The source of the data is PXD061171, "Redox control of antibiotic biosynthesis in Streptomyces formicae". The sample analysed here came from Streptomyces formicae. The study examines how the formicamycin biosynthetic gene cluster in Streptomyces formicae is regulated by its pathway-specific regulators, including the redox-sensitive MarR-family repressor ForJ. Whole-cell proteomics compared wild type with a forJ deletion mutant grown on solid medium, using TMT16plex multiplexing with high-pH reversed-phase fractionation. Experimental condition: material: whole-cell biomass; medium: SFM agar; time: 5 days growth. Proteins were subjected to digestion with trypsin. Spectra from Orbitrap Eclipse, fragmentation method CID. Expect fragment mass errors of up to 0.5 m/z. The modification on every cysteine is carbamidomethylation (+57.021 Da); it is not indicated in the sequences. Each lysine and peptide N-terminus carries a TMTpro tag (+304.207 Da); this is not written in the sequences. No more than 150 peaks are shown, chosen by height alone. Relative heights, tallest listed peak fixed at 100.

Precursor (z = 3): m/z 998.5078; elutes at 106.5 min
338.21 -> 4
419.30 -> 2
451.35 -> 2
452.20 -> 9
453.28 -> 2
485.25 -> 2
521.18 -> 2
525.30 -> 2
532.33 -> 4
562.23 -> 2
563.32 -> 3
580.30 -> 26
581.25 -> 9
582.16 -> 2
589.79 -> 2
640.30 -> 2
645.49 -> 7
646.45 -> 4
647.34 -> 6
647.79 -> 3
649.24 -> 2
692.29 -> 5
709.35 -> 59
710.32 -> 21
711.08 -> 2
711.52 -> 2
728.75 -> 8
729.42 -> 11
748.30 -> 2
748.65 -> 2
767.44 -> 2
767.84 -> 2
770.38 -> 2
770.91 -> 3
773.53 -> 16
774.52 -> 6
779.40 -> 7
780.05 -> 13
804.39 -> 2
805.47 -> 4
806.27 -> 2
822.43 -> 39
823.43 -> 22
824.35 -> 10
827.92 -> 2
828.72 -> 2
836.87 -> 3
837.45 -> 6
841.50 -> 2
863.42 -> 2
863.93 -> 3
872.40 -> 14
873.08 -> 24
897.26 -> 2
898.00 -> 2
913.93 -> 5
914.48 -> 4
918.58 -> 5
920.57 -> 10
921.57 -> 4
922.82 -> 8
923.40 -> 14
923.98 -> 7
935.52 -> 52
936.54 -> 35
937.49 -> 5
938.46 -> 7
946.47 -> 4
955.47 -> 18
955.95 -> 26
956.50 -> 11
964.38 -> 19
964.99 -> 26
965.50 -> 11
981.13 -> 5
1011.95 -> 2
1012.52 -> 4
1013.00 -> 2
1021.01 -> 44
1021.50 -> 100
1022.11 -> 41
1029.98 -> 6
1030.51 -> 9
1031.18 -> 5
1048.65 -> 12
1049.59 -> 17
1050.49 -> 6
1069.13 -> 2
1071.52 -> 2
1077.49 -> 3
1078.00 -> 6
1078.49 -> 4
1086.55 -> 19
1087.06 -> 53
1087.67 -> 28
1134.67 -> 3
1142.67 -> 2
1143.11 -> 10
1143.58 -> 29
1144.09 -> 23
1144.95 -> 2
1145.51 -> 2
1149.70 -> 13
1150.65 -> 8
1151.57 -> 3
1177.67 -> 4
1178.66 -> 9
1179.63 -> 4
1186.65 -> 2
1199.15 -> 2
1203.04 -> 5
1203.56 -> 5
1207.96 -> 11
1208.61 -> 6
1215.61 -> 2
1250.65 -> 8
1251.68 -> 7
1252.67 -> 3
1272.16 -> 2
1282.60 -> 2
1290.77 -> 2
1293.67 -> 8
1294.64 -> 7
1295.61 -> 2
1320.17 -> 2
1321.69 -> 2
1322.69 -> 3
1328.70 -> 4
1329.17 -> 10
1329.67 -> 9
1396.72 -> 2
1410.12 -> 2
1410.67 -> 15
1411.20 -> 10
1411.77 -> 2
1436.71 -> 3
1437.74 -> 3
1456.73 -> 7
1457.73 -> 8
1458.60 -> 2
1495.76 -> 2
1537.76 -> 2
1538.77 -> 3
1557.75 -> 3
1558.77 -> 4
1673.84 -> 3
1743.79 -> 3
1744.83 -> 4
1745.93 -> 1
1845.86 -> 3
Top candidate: NILQFEEDYTDATTILLEQNYR (99%)
Error: +0.8 ppm | Matched intensity: 46% | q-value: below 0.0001 | Source protein: DNA 3'-5' helicase (KY5_4888, A0A291QEG4) | Organism: Streptomyces formicae | Residues whose order the peaks leave open: none
Matched peaks: 338.21 = y2, 419.30 = b1, 452.20 = y3, 453.28 = y3 isotope, 532.33 = b2, 563.32 = y4-NH3, 580.30 = y4, 581.25 = y4 isotope, 645.49 = b3, 646.45 = b3 isotope, 692.29 = y5-NH3, 709.35 = y5, 710.32 = y5 isotope, 773.53 = b4, 774.52 = b4 isotope, 822.43 = y6, 823.43 = y6 isotope, 872.40 = b12 2+, 920.57 = b5, 921.57 = b5 isotope, 923.40 = b13 2+, 935.52 = y7, 936.54 = y7 isotope, 1021.01 = b15-H2O 2+, 1030.51 = b15 2+ or y8-H2O, 1048.65 = y8, 1049.59 = b6, 1050.49 = b6 isotope, 1086.55 = b16 2+, 1143.58 = b17 2+, 1149.70 = y9, 1178.66 = b7, 1179.63 = b7 isotope, 1207.96 = b18 2+, 1250.65 = y10, 1251.68 = y10 isotope, 1293.67 = b8, 1294.64 = b8 isotope, 1321.69 = y11, 1328.70 = b20 2+, 1410.67 = b21 2+, 1436.71 = y12, 1437.74 = y12 isotope, 1456.73 = b9, 1457.73 = b9 isotope, 1537.76 = y13, 1557.75 = b10, 1743.79 = b12